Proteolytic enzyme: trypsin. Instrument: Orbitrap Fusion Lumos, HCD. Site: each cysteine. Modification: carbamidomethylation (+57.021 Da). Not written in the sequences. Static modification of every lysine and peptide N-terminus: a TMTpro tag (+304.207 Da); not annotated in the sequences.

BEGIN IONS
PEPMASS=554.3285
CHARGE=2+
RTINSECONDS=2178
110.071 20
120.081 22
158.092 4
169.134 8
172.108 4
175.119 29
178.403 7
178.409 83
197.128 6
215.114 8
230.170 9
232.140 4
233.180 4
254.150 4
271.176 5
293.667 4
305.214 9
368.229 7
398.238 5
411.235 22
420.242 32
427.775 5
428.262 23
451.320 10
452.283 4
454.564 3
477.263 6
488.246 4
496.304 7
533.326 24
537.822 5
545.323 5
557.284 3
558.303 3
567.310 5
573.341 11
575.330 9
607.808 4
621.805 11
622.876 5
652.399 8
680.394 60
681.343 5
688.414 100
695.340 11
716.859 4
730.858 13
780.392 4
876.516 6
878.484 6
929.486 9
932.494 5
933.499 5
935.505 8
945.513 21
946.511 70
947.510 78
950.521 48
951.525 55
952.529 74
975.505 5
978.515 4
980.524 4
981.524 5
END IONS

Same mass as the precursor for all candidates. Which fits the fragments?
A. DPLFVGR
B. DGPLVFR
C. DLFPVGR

Candidate C.

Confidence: secure
Labelled peaks: 688.414 [y6] | 680.394 [b3] | 420.242 [b1] | 175.119 [y1] | 533.326 [b2] | 428.262 [y4] | 120.081 [Imm-F] | 411.235 [y4-NH3] | 305.214 [intact tag] | 575.330 [y5] | 652.399 [a3] | 215.114 [y2-NH3] | 876.516 [b5] | 545.323 [parent-H2O 2+] | 158.092 [y1-NH3] | 232.140 [y2] | 254.150 [int PVG] | 558.303 [y5-NH3]